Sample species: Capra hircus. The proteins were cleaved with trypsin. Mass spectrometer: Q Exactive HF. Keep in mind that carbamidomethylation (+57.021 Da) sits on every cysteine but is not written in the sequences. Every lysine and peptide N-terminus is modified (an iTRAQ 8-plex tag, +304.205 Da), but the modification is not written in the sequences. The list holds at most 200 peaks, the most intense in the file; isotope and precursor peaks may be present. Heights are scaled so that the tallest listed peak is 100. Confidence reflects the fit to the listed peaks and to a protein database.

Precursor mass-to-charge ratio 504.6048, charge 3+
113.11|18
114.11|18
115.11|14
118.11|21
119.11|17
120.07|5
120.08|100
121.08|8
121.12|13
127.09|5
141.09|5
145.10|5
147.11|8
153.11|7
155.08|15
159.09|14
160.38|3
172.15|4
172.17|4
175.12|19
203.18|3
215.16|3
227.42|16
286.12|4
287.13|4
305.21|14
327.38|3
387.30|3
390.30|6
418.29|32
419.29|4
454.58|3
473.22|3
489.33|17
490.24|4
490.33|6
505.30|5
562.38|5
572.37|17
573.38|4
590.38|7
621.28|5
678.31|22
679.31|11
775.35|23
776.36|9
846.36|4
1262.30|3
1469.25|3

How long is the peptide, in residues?
10 residues.

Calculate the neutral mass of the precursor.
With 1.00728 as the proton mass, (m/z − 1.00728) × 3 = 1510.793 Da.

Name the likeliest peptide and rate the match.
IATFPGMWER
Est. probability: 99%

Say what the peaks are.
b1 (418.29), y6 (775.35), y5 (678.31), reporter (118.11), y1 (175.12), reporter (114.11), reporter (113.11), reporter (119.11), b2 (489.33), b3-H2O (572.37), internal-PG (155.08), Imm-W (159.09), reporter (115.11), reporter (121.12), y5 M+1 (679.31), b3 (590.38), a1 (390.30), y4 (621.28), internal-PG-CO (127.09), a3 (562.38), y2-NH3 (287.13), y3 (490.24), b3-H2O M+1 (573.38), internal-PGM (286.12), y3-NH3 (473.22)

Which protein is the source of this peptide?
Kynurenine--oxoglutarate transaminase 3 (GTF2B, A0A8C2PJU5), residues 262 to 271; the same sequence is also encoded elsewhere (other genes: 1).

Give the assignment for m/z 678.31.
m/z 678.31 is assigned as y5, that is, the last 5 residues (GMWER), charge 1+.

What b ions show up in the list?
b1, b2 and b3.

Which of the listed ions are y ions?
y1, y3, y4, y5 and y6.